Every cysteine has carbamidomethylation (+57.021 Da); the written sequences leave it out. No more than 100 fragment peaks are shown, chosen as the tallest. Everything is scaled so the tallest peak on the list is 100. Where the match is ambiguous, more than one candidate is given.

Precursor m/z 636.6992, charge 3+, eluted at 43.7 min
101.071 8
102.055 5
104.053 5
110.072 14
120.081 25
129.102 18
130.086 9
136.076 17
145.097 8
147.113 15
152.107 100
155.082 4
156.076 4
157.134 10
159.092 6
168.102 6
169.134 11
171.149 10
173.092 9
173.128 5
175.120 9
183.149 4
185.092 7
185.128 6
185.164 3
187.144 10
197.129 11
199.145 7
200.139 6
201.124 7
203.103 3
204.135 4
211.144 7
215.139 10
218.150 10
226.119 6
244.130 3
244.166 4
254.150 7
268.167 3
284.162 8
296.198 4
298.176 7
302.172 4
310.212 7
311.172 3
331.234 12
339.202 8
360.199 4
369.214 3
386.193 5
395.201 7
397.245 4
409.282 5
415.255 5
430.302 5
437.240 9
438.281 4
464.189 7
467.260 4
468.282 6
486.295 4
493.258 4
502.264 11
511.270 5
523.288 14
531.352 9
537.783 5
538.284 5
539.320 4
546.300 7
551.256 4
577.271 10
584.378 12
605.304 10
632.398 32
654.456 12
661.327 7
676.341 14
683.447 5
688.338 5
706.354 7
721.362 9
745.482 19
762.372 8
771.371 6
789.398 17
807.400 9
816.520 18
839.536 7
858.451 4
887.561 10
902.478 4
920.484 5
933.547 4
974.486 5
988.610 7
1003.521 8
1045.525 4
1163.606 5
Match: VDHGK[Crotonyl]TTLTAAITTVLAK, good
Elemental formula: C85H146N22O27 | Calculated mass: 1907.0728 Da | Precursor error: +1.6 ppm | Share of listed intensity explained: 35% | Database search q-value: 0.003 | Species: Escherichia coli
Peak labels: 110.072 is imm(H), 129.102 is y1-H2O, 130.086 is y1-NH3, 147.113 is y1, 200.139 is y2-H2O, 201.124 is y2-NH3, 218.150 is y2, 226.119 is internal-TAA-H2O, 244.130 is internal-TAA, 284.162 is internal-TTV-H2O, 302.172 is internal-TTV, 331.234 is y3, 395.201 is b7-H2O 2+, 415.255 is internal-ITTV, 430.302 is y4, 486.295 is y10-NH3 2+, 502.264 is b9-H2O 2+, 511.270 is b9 2+, 531.352 is y5, 537.783 is b10-H2O 2+, 538.284 is b10-H2O 2+ isotope, 605.304 is b5, 632.398 is y6, 688.338 is b6-H2O, 706.354 is b6, 745.482 is y7, 807.400 is b7, 816.520 is y8, 887.561 is y9, 902.478 is b8-H2O, 920.484 is b8, 988.610 is y10, 1003.521 is b9-H2O, 1163.606 is b11

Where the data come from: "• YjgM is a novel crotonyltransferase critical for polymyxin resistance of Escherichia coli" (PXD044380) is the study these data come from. The analysed material came from Escherichia coli. The study asks whether lysine crotonylation occurs in Escherichia coli and how the crotonyltransferase YjgM affects polymyxin resistance through crotonylation of PmrA. Crotonylated peptides were enriched from whole-cell protein digests and analysed by LC-MS/MS. Only one wild-type run is deposited here. Sample conditions: material: whole-cell protein; genotype: wild type; extract: crotonyl-lysine peptide enrichment. Proteins were proteolysed with trypsin. Data were collected with HCD fragmentation on Q Exactive.